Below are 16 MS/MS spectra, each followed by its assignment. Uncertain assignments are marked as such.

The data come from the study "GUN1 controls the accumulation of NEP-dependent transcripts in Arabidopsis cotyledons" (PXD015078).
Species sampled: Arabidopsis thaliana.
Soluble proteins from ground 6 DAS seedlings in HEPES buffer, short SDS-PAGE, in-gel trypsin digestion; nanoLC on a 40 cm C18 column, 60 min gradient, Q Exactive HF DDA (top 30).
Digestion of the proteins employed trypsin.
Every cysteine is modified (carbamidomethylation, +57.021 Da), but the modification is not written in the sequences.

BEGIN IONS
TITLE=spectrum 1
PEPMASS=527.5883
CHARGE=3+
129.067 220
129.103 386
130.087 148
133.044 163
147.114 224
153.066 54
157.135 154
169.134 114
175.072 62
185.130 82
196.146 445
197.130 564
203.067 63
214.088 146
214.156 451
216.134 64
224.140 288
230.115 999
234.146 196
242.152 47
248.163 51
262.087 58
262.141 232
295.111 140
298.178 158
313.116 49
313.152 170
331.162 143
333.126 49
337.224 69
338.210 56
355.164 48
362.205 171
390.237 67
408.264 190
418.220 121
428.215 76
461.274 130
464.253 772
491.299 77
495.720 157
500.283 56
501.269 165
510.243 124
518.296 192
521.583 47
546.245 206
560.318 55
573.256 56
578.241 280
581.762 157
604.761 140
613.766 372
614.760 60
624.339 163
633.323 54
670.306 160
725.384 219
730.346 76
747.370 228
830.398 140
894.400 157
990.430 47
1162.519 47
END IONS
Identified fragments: y1-H2O 129.10 | y1-NH3 130.09 | Imm-C(cam) 133.04 | y1 147.11 | a2 214.16 | b2-H2O 224.14 | b2 242.15 | y2 262.14 | ATC internal 333.13 | b3-H2O 337.22 | b3-NH3 338.21 | y3 390.24 | b4-H2O 408.26 | y4-H2O 500.28 | y4-NH3 501.27 | y4 518.30 | p-H2O+++ 521.58 | y9-CH4SO++ 546.25 | y9++ 578.24 | y10-CH4SO++ 581.76 | y10-H2O++ 604.76 | y10++ 613.77 | y5 633.32 | y11++ 670.31 | y6-NH3 730.35 | y6 747.37 | y7 894.40 | y8-CH4SO 990.43 | y10-CH4SO 1162.52
Suggested sequence: QIIATCM(+15.99)NDQKDK
Confidence in the match: 0.99
Calculated monoisotopic mass: 1579.7334 Da | Share of listed intensity explained: 43% | Bond coverage: 10 of 12 | Observed mass: 1579.743 Da

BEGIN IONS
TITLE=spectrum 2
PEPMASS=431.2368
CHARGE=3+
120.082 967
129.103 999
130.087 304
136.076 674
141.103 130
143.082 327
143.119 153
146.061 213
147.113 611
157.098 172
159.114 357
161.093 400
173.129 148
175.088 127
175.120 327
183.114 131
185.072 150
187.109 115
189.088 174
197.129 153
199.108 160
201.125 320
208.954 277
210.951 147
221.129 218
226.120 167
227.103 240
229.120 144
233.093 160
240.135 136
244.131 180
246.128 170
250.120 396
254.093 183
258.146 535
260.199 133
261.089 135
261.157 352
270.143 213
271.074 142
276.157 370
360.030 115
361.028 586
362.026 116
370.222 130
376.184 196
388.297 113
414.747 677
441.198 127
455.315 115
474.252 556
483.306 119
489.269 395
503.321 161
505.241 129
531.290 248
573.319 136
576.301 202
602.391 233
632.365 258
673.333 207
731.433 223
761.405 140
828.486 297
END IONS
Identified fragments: y1-H2O 129.10 | y1-NH3 130.09 | Imm-Y 136.08 | y1 147.11 | a2 250.12 | y2 260.20 | b2-NH3 261.09 | y3 388.30 | y7++ 414.75 | PEVD internal 441.20 | y4 503.32 | y5 602.39 | y6 731.43 | y7 828.49
Suggested sequence: NYSVPEVDKLK
Confidence in the match: 0.99
Calculated monoisotopic mass: 1290.6820 Da | Share of listed intensity explained: 30% | Bond coverage: 7 of 10 | Observed mass: 1290.689 Da

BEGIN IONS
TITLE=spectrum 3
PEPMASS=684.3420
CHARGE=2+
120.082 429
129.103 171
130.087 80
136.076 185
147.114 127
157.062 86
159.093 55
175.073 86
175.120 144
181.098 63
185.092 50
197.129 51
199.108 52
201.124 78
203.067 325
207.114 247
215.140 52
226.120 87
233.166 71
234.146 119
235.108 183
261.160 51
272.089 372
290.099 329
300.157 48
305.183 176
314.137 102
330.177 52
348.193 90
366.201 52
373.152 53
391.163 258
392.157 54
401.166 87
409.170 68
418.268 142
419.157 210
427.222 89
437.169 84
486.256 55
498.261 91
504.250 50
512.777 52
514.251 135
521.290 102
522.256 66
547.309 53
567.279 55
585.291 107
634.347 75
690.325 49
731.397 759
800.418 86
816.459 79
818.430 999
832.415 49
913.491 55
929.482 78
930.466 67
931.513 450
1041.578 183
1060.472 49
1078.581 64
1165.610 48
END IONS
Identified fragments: Imm-F 120.08 | y1-H2O 129.10 | y1-NH3 130.09 | y1 147.11 | a2 175.07 | SP internal 185.09 | LS internal 201.12 | b2 203.07 | SF-CO internal 207.11 | FL-CO internal 233.17 | y2 234.15 | SF internal 235.11 | FL internal 261.16 | b3-H2O 272.09 | b3 290.10 | y3 305.18 | PSE internal 314.14 | SFL internal 348.19 | y7++ 366.20 | SPSE internal 401.17 | a4 409.17 | y4 418.27 | b4-H2O 419.16 | PSEI internal 427.22 | b4 437.17 | PSEIA internal 498.26 | y5 547.31 | PSEIAS internal 585.29 | y6 634.35 | y7 731.40 | y8-H2O 800.42 | y8 818.43 | y9 931.51 | y10 1078.58 | y11 1165.61
Suggested sequence: SDSFLSPSEIASK
Confidence in the match: 0.99
Calculated monoisotopic mass: 1366.6616 Da | Share of listed intensity explained: 73% | Bond coverage: 11 of 12 | Observed mass: 1366.669 Da

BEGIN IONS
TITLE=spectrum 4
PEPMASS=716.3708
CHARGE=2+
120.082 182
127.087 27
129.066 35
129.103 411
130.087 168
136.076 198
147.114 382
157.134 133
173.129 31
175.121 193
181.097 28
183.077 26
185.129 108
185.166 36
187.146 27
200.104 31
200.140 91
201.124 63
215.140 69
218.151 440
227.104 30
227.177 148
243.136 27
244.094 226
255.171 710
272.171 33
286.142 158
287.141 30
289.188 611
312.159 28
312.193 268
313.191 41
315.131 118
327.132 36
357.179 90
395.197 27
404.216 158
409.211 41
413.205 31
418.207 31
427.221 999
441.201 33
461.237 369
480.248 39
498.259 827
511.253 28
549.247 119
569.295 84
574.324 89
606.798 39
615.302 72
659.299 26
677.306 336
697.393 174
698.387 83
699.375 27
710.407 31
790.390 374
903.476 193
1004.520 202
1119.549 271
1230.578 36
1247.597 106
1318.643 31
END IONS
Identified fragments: a2 157.13 | y1 175.12 | b2 185.13 | b3 313.19 | AQD internal 315.13 | y3 418.21 | b5-H2O 511.25 | y4 549.25 | y10-H2O++ 615.30 | y5-H2O 659.30 | y5 677.31 | y6 790.39 | y7 903.48 | y8 1004.52 | y9 1119.55 | y10-NH3 1230.58 | y10 1247.60 | y11 1318.64
Suggested sequence: IAQDTLIQMNER
Confidence in the match: 0.99
Calculated monoisotopic mass: 1430.7188 Da | Share of listed intensity explained: 24% | Bond coverage: 10 of 11 | Observed mass: 1430.727 Da

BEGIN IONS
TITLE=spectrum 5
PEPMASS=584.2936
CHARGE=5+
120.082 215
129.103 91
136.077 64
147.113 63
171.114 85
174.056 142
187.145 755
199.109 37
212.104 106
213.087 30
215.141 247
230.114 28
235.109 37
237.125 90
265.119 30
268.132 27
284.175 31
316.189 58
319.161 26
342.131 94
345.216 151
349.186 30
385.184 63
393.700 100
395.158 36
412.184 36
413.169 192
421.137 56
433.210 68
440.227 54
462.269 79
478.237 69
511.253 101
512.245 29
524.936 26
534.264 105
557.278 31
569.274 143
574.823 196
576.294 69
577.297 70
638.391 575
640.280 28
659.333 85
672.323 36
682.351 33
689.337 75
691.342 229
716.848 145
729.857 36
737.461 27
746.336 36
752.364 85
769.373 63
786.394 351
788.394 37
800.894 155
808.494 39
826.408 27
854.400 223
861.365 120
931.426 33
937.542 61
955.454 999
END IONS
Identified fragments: Imm-F 120.08 | y1-H2O 129.10 | Imm-Y 136.08 | y1 147.11 | b4-NH3++ 212.10 | y2 284.18 | EDP internal 342.13 | y7-NH3++ 385.18 | y7++ 393.70 | GPEE internal 413.17 | PTSF internal 433.21 | b4 440.23 | b13+++ 478.24 | b15+++ 534.26 | b5 569.27 | b12++ 659.33 | b6 682.35 | y6 689.34 | b13++ 716.85 | b7-NH3 752.36 | y7 786.39 | b15++ 800.89 | b8 826.41
Suggested sequence: RGPEEISGPHKEDPAPTSFVPNAGYHK
Confidence in the match: 0.90
Calculated monoisotopic mass: 2916.4155 Da | Share of listed intensity explained: 32% | Bond coverage: 11 of 26 | Observed mass: 2916.432 Da

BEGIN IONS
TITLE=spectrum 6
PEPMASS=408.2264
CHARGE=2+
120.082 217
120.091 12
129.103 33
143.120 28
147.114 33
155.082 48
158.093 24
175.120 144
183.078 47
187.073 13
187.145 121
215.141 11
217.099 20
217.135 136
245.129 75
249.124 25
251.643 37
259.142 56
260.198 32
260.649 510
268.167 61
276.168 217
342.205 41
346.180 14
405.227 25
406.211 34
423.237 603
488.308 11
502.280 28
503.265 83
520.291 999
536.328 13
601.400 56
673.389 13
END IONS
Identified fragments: Imm-F 120.08 | a2 155.08 | y1-NH3 158.09 | y1 175.12 | b2 183.08 | PF-CO internal 217.14 | PF internal 245.13 | FT internal 249.12 | y4-H2O++ 251.64 | y2-NH3 259.14 | y4++ 260.65 | a3 268.17 | y2 276.17 | PFT internal 346.18 | y3-H2O 405.23 | y3-NH3 406.21 | y3 423.24 | y4-H2O 502.28 | y4-NH3 503.27 | y4 520.29
Suggested sequence: (-17.03)-QAIPFTR
Confidence in the match: 0.99
Calculated monoisotopic mass: 814.4337 Da | Share of listed intensity explained: 89% | Bond coverage: 5 of 6 | Observed mass: 814.438 Da

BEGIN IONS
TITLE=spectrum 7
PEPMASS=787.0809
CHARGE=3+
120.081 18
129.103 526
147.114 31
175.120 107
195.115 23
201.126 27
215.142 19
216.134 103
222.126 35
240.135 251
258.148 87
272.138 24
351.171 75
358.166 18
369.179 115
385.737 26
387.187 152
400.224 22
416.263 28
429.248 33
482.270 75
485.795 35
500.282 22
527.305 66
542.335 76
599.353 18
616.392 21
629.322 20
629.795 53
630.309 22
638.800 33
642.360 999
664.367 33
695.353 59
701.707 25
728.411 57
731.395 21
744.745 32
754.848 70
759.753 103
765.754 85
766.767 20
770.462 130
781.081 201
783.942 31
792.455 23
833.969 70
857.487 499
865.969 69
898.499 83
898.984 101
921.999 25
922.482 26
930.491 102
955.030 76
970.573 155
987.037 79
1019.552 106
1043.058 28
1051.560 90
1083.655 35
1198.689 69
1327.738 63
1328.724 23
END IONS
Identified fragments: y1 175.12 | LS internal 201.13 | b2-H2O 240.14 | b2 258.15 | EDL internal 358.17 | b3-H2O 369.18 | y6++ 385.74 | b3 387.19 | y3 416.26 | y7++ 429.25 | b4-H2O 482.27 | y8++ 485.80 | b4 500.28 | y4-H2O 527.31 | y9++ 542.34 | b5 629.32 | b10-H2O++ 629.80 | b10++ 638.80 | y5 642.36 | y11++ 664.37 | b11++ 695.35 | y12++ 728.41 | p-CH4SO+++ 765.75 | y6 770.46 | p-H2O+++ 781.08 | y13-NH3++ 783.94 | y13++ 792.46 | y14-CH4SO++ 833.97 | y7 857.49 | y14++ 865.97 | b15-H2O++ 898.98 | y15++ 930.49 | y16-CH4SO++ 955.03 | y8 970.57 | y16++ 987.04 | y17-CH4SO++ 1019.55 | y17-NH3++ 1043.06 | y17++ 1051.56 | y9 1083.66 | y10 1198.69 | y11 1327.74
Suggested sequence: EKEIEM(+15.99)QKEDLLSKPEQIR
Confidence in the match: 0.99
Calculated monoisotopic mass: 2358.2101 Da | Share of listed intensity explained: 76% | Bond coverage: 15 of 18 | Observed mass: 2358.221 Da

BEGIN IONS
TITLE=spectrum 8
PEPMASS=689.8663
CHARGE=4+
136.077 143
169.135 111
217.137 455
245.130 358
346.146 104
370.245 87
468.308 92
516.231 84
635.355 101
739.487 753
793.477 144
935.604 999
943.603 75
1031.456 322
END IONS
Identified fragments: Imm-Y 136.08 | VDM internal 346.15 | y9++ 516.23 | b11++ 635.36 | b7 793.48 | y9 1031.46
Suggested sequence: QQRPLAVYVVDMVLLPGEMFGEHK
Confidence in the match: 0.60
Alternatives: other 0.40
Observed mass: 2755.436 Da

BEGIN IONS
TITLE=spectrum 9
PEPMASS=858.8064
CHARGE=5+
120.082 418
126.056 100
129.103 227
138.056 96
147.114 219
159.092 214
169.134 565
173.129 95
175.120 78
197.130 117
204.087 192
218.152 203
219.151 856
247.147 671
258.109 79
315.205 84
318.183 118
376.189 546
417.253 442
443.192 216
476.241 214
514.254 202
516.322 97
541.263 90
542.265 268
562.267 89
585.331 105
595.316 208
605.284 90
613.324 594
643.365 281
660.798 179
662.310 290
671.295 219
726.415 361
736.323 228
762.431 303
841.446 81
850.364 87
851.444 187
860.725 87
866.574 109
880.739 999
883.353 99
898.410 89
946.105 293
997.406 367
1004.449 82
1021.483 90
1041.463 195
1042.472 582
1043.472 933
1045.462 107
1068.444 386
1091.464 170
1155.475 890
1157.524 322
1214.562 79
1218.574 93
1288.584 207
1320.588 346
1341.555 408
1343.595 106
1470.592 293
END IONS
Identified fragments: y1-H2O 129.10 | y1 147.11 | y2 218.15 | y3 315.21 | b7-H2O++ 376.19 | b12-H2O++ 662.31 | y7 762.43 | y23+++ 880.74 | y25+++ 946.11 | y18++ 1021.48 | y21++ 1214.56 | y23++ 1320.59
Suggested sequence: APEDLKDEVQESIPVPDEQEASEDHDEVM(+15.99)LHPVHNPAK
Confidence in the match: 0.60
Alternatives: other 0.40
Observed mass: 4288.996 Da

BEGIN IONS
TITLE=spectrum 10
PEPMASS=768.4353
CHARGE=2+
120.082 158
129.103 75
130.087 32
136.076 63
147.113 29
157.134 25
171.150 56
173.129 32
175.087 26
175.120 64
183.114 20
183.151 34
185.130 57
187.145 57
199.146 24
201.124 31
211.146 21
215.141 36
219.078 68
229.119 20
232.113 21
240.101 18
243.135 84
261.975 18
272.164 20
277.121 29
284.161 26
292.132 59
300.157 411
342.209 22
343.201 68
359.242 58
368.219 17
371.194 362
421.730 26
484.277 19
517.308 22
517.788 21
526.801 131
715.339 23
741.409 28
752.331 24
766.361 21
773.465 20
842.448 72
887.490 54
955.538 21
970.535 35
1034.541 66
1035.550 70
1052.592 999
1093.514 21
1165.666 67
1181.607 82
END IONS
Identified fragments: LA-CO internal 157.13 | SL-CO internal 173.13 | y1 175.12 | SL-H2O internal 183.11 | IP-CO internal 183.15 | LA internal 185.13 | IT-CO internal 187.15 | SL internal 201.12 | IP internal 211.15 | IT internal 215.14 | DL internal 229.12 | a3 272.16 | b3 300.16 | a4 343.20 | y3 359.24 | b4 371.19 | y8++ 421.73 | b5 484.28 | y5 517.31 | y10-H2O++ 517.79 | y10++ 526.80 | y7 741.41 | y8 842.45 | y9 955.54 | y10 1052.59 | y11 1165.67
Suggested sequence: ADLAIPITSHASLAR
Confidence in the match: 0.98
Calculated monoisotopic mass: 1534.8467 Da | Share of listed intensity explained: 69% | Bond coverage: 9 of 14 | Observed mass: 1534.856 Da

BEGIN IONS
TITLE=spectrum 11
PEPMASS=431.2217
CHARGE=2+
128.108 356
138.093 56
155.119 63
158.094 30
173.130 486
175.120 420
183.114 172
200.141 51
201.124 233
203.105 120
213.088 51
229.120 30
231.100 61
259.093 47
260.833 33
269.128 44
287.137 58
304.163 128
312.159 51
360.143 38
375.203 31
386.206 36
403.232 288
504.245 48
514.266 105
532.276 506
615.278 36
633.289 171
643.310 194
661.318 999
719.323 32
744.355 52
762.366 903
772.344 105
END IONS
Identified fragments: y1-NH3 158.09 | a2 173.13 | y1 175.12 | b2-H2O 183.11 | b2 201.12 | TE-CO internal 203.11 | TE-H2O internal 213.09 | EV internal 229.12 | TE internal 231.10 | EE internal 259.09 | y2-NH3 287.14 | y2 304.16 | b3-H2O 312.16 | TEE internal 360.14 | y3-NH3 386.21 | y3 403.23 | y4-H2O 514.27 | y4 532.28 | y5-H2O 643.31 | y5 661.32 | y6-H2O 744.36 | y6 762.37
Suggested sequence: VTEEVER
Confidence in the match: 0.99
Calculated monoisotopic mass: 860.4240 Da | Share of listed intensity explained: 83% | Bond coverage: 6 of 6 | Observed mass: 860.429 Da

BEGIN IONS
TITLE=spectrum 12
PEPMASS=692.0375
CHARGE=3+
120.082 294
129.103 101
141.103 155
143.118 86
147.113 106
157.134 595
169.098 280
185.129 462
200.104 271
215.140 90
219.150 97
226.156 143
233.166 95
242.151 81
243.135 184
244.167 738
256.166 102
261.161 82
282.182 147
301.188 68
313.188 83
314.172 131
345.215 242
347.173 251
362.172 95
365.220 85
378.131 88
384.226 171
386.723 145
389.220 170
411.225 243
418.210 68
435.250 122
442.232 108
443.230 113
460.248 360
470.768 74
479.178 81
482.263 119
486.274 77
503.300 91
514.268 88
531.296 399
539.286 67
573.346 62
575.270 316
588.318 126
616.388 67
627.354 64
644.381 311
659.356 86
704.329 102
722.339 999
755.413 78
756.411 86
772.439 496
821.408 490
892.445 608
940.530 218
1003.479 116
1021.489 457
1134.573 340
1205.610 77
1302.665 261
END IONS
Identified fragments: Imm-F 120.08 | y1-H2O 129.10 | PA-CO internal 141.10 | y1 147.11 | a2 157.13 | PA internal 169.10 | b2 185.13 | AQ internal 200.10 | LE-CO internal 215.14 | y2-H2O 226.16 | FI-CO internal 233.17 | IQ internal 242.15 | LE internal 243.14 | y2 244.17 | b3 256.17 | FI internal 261.16 | PAL internal 282.18 | IAQ internal 313.19 | ALE internal 314.17 | y3 345.22 | AQF internal 347.17 | VFD internal 362.17 | FDD internal 378.13 | b4 384.23 | QFI internal 389.22 | PALE internal 411.23 | y4-H2O 442.23 | FDDT internal 479.18 | PALEA internal 482.26 | FIQP internal 486.27 | a5 503.30 | b5-NH3 514.27 | b5 531.30 | y5 575.27 | a6 616.39 | b6-NH3 627.35 | b6 644.38 | y6-H2O 704.33 | y6 722.34 | b7-NH3 755.41 | b7 772.44 | y7 821.41 | y8 892.45 | b9 940.53 | y9-H2O 1003.48 | y9 1021.49 | y10 1134.57 | y11 1205.61 | y12 1302.67
Suggested sequence: AIAQFIQPALEAVFDDTPK
Confidence in the match: 0.99
Calculated monoisotopic mass: 2073.0783 Da | Share of listed intensity explained: 87% | Bond coverage: 16 of 18 | Observed mass: 2073.091 Da

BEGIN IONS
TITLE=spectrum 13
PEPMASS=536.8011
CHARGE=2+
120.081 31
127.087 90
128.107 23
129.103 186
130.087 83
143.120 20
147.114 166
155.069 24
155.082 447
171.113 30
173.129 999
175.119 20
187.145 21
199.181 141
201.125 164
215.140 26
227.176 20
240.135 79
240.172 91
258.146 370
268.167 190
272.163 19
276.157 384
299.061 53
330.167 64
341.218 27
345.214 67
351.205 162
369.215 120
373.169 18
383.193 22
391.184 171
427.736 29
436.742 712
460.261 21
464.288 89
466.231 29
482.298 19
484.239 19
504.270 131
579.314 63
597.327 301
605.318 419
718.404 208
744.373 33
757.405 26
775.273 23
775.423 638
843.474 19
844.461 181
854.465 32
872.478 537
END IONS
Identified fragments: PG-CO internal 127.09 | y1-H2O 129.10 | y1-NH3 130.09 | GI-CO internal 143.12 | y1 147.11 | PG internal 155.08 | GI internal 171.11 | a2 173.13 | IT-CO internal 187.15 | b2 201.13 | IT internal 215.14 | y2-H2O 258.15 | LPG internal 268.17 | GIT internal 272.16 | y2 276.16 | TID internal 330.17 | PGIT internal 369.22 | y3 391.18 | y8-H2O++ 427.74 | y8++ 436.74 | PGITI internal 482.30 | y4 504.27 | PGITID internal 597.33 | y5 605.32 | y6 718.40 | y7 775.42 | y8-H2O 854.47 | y8 872.48
Suggested sequence: SLPGITIDEK
Confidence in the match: 0.99
Calculated monoisotopic mass: 1071.5812 Da | Share of listed intensity explained: 84% | Bond coverage: 8 of 9 | Observed mass: 1071.588 Da

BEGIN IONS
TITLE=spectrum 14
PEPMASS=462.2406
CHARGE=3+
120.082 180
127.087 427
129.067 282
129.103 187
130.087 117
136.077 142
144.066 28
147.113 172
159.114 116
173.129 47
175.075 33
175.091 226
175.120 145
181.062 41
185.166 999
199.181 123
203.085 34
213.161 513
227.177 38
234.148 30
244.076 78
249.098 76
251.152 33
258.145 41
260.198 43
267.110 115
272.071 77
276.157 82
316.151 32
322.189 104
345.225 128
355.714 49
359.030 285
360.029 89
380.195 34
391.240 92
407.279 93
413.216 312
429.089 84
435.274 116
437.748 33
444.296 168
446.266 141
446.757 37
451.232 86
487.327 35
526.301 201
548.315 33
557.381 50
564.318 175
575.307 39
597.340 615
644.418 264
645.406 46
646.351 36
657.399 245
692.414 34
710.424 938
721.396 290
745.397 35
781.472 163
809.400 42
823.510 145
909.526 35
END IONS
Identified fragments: y1 175.12 | b2-H2O 272.07 | y3 345.23 | y7++ 391.24 | y4 444.30 | y8-H2O++ 446.27 | y8-NH3++ 446.76 | y10++ 548.32 | y5 557.38 | y6 644.42 | y7 781.47 | y8 909.53
Suggested sequence: ECSVQHSIVGIR
Confidence in the match: 0.90
Calculated monoisotopic mass: 1383.6929 Da | Share of listed intensity explained: 14% | Bond coverage: 8 of 11 | Observed mass: 1383.700 Da

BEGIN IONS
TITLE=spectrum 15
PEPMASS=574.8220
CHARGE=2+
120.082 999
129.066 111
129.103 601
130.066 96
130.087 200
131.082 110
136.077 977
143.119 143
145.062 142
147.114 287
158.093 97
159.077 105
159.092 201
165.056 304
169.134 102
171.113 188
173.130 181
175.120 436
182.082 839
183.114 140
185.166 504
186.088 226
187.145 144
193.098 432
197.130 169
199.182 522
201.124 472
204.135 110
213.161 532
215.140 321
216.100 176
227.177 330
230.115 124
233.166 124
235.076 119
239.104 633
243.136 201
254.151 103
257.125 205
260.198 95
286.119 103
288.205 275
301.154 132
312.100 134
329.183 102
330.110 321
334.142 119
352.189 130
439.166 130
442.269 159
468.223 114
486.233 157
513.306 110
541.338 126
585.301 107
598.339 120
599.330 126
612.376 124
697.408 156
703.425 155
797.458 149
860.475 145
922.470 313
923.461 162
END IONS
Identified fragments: Imm-F 120.08 | y1-NH3 158.09 | y1 175.12 | a2 199.18 | b2 227.18 | y2 288.21 | y8 922.47
Suggested sequence: ILSTSPFDIR
Confidence in the match: 0.90
Calculated monoisotopic mass: 1147.6237 Da | Share of listed intensity explained: 19% | Bond coverage: 3 of 9 | Observed mass: 1147.629 Da

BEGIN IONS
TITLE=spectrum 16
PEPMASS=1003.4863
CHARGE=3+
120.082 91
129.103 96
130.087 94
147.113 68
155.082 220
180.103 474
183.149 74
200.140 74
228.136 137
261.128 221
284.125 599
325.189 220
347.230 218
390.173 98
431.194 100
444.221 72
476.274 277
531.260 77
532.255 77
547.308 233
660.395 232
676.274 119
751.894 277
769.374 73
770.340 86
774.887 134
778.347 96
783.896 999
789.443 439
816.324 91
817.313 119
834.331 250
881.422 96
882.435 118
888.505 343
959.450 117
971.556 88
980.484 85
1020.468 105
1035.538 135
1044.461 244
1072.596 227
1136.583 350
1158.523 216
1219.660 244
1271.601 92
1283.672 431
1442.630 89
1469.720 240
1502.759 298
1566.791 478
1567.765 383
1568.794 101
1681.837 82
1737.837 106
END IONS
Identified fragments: Imm-F 120.08 | y1-H2O 129.10 | y1-NH3 130.09 | y1 147.11 | GP internal 155.08 | IN-CO internal 200.14 | IN internal 228.14 | b2 261.13 | PGE internal 284.13 | PIN internal 325.19 | y3 347.23 | b3 390.17 | PGEF internal 431.19 | y4 476.27 | y5 547.31 | y6 660.40 | b6 676.27 | y14-CH4SO++ 751.89 | y14-H2O++ 774.89 | y14++ 783.90 | y7 789.44 | b8-H2O 816.32 | b8-NH3 817.31 | b8 834.33 | y8 888.51 | y9 1035.54 | b10 1044.46 | y10-CH4SO 1072.60 | y10 1136.58 | b11 1158.52 | y11-CH4SO 1219.66 | b12 1271.60 | y11 1283.67 | b14 1442.63 | y13 1469.72 | y14 1566.79 | y16 1737.84
Suggested sequence: LM(+15.99)EGNDTGPINIGNPGEFTM(+15.99)VELAETVK
Confidence in the match: 0.99
Calculated monoisotopic mass: 3007.4155 Da | Share of listed intensity explained: 77% | Bond coverage: 19 of 27 | Observed mass: 3007.437 Da